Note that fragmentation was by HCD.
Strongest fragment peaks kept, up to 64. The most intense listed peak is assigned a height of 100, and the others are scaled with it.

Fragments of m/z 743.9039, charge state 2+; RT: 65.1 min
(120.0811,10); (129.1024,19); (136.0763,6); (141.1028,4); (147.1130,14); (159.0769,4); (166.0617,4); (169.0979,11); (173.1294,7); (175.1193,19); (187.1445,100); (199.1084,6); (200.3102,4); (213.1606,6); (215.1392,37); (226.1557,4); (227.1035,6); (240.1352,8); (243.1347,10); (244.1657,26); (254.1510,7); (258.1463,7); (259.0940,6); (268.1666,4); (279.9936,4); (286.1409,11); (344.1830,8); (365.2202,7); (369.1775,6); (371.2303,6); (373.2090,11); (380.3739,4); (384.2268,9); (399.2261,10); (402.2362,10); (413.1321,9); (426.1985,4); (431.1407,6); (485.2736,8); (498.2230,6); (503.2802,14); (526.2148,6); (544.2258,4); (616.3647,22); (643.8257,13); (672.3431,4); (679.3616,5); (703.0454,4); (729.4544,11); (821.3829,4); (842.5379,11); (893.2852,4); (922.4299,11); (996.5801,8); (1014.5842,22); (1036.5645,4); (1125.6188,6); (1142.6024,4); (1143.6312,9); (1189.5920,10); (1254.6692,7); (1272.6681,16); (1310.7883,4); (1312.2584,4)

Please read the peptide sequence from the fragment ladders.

The precursor at m/z 743.9039 with charge 2+ has a neutral mass of 1485.793 Da.

The y ladder begins at 19.018 (water plus a proton) and is read from the C-terminus:
y1 147.1130: +128.0952 = K
y2 244.1657: +97.0527 = P
y4 402.2362: +158.0705 = a gap that may be A + S, or G + T (this step gives no order)
y5 503.2802: +101.0440 = T
y6 616.3647: +113.0845 = L/I
y7 729.4544: +113.0897 = L/I
y8 842.5379: +113.0835 = L/I
y10 1014.5842: +172.0463 = a gap that may be D + G (this step gives no order)
y11 1143.6312: +129.0470 = E
y12 1272.6681: +129.0369 = E
From the last y ion up to MH+: 214.13 = a gap that may be L/I + T (this step gives no order)

The b ions, taken from the N-terminus, build up from a proton (1.007):
b2 215.1392: +214.1319 = a gap that may be L/I + T (this step gives no order)
b3 344.1830: +129.0438 = E
b ion 1142.6024: +798.4194 = an unresolved gap
Last b ion to MH+ minus water: 326.19 = an unresolved gap

Between the cleavages of b 1142.6024 and y 402.2362, by the precursor mass: 57.03 = G
Between the cleavages of b 1142.6024 and y 244.1657, by the precursor mass: 101.04 = T

Sequence with mass gaps: {214.1319}EE{172.0463}LLLTGTPK. L stands for leucine or isoleucine, which have the same mass.

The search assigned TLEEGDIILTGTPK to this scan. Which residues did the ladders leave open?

214.1319 = TL (calculated 214.132)
172.0463 = GD (calculated 172.048)
The peptide's calculated mass is 1485.793 Da.

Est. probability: 0.99
Peaks accounted for:
* 129.1024 = y1-H2O
* 147.1130 = y1
* 159.0769 = int. TG
* 187.1445 = a2
* 199.1084 = int. TP
* 215.1392 = b2
* 226.1557 = y2-H2O
* 243.1347 = int. LE
* 244.1657 = y2
* 259.0940 = int. EE
* 286.1409 = int. GDI
* 344.1830 = b3
* 373.2090 = int. LTGT
* 384.2268 = y4-H2O
* 399.2261 = int. GDII
* 402.2362 = y4
* 431.1407 = int. EEGD
* 485.2736 = y5-H2O
* 503.2802 = y5
* 616.3647 = y6
* 729.4544 = y7
* 842.5379 = y8
* 996.5801 = y10-H2O
* 1014.5842 = y10
* 1125.6188 = y11-H2O
* 1142.6024 = b11
* 1143.6312 = y11
* 1254.6692 = y12-H2O
* 1272.6681 = y12